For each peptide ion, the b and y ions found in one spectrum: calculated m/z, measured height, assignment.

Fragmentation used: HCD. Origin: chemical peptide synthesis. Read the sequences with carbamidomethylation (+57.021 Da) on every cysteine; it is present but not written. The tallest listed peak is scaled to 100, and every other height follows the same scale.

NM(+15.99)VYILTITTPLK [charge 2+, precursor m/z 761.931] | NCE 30
147.11 4 y1+
260.20 2 y2+
262.09 100 b2+
357.25 31 y3+
361.15 47 b3+
458.30 11 y4+
524.22 14 b4+
559.34 13 y5+
637.30 4 b5+
672.43 11 y6+
773.48 29 y7+
886.56 45 y8+
999.64 39 y9+
1162.71 68 y10+
1261.78 37 y11+

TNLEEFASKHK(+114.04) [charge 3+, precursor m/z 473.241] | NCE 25
216.10 31 b2+
261.16 26 y1+
307.17 1 y4++
329.18 5 b3+
342.69 3 y5++
398.21 6 y2+
458.22 2 b4+
480.75 22 y7++
526.31 3 y3+
545.27 37 y8++
601.81 100 y9++
613.34 11 y4+
658.83 34 y10++
684.38 11 y5+
831.45 9 y6+
960.49 7 y7+
1089.53 2 y8+

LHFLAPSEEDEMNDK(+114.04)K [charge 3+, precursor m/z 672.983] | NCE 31
147.11 12 y1+
251.15 60 b2+
340.20 5 b6++
389.25 46 y2+
398.22 45 b3+
448.24 2 b8++
504.28 22 y3+
511.30 30 b4+
512.76 3 b9++
582.34 100 b5+
618.32 49 y4+
634.79 3 b11++
669.78 2 y10++
679.39 4 b6+
718.30 28 y11++
749.36 42 y5+
753.82 11 y12++
766.42 9 b7+
878.40 21 y6+
895.47 17 b8+
993.43 34 y7+
1024.51 4 b9+
1122.47 13 y8+
1139.54 7 b10+
1251.52 4 y9+
1268.58 6 b11+
1338.55 3 y10+
1435.60 4 y11+

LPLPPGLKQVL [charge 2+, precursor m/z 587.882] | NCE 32
132.10 4 y1+
211.14 60 b2+
231.17 5 y2+
324.23 19 b3+
377.74 5 y7++
421.28 5 b4+
426.27 64 y8++
472.80 3 b9++
482.81 1 y9++
487.32 3 y4+
522.33 3 b10++
531.34 4 y10++
575.36 2 b6+
657.43 2 y6+
688.44 5 b7+
754.48 23 y7+
816.53 8 b8+
851.53 100 y8+
944.59 5 b9+
964.62 11 y9+
1043.66 2 b10+
1061.67 3 y10+

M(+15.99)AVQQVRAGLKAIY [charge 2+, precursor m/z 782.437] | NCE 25
182.08 2 y1+
219.08 14 b2+
295.17 4 y2+
318.15 21 b3+
446.21 5 b4+
479.25 3 b9++
494.30 6 y4+
535.79 3 b10++
574.27 3 b5+
599.84 24 b11++
607.38 2 y5+
623.87 3 y11++
635.36 96 b12++
664.40 2 y6+
673.40 5 y12++
691.90 100 b13++
735.44 2 y7+
829.43 4 b7+
891.54 9 y8+
900.47 3 b8+
957.49 3 b9+
990.61 4 y9+
1070.58 15 b10+
1118.67 6 y10+
1198.67 6 b11+
1246.73 10 y11+
1345.80 2 y12+

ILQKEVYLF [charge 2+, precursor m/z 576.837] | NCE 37
166.09 100 y1+
227.18 26 b2+
279.17 30 y2+
355.23 19 b3+
442.23 1 y3+
483.33 8 b4+
612.37 34 b5+
711.44 51 b6+
798.44 6 y6+
874.50 38 b7+
926.50 4 y7+
987.59 2 b8+
1039.58 1 y8+

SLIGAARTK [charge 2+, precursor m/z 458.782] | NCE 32
147.11 8 y1+
201.12 40 b2+
248.16 1 y2+
302.18 3 y6++
314.21 2 b3+
358.72 20 y7++
371.23 1 b4+
404.26 2 y3+
475.30 5 y4+
546.34 12 y5+
603.36 100 y6+
716.44 47 y7+